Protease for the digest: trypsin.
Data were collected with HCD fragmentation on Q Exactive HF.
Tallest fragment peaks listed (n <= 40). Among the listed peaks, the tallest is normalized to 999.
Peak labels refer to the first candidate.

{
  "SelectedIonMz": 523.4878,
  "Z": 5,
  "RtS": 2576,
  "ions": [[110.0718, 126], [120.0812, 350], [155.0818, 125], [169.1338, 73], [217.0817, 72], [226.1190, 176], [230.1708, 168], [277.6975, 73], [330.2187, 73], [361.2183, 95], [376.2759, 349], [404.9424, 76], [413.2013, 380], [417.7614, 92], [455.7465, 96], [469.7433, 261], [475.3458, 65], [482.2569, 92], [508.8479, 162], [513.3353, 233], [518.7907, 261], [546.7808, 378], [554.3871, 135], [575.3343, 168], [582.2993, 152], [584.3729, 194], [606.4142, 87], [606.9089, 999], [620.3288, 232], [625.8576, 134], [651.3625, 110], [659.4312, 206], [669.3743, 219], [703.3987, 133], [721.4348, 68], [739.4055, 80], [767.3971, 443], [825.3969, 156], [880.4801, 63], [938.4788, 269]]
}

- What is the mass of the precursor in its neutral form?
  Evaluating 5 × (m/z − 1.00728) gives 2612.403 Da.

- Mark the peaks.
  immonium H 110.0718, int PG 155.0818, int PGA 226.1190, intact tag 230.1708, y4²⁺ 361.2183, y1 376.2759, b5²⁺ 413.2013, y5²⁺ 417.7614, b6²⁺ 469.7433, b2 482.2569, y2 513.3353, y7²⁺ 518.7907, b8²⁺ 546.7808, y8²⁺ 575.3343, b9²⁺ 582.2993, y3 584.3729, y9²⁺ 625.8576, y10²⁺ 669.3743, y4 721.4348, b5 825.3969, b6 938.4788

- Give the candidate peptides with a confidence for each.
  [+229.1629]-DHVEDLPGALSTLSDLHAHK[+229.1629] (very strong, 99%)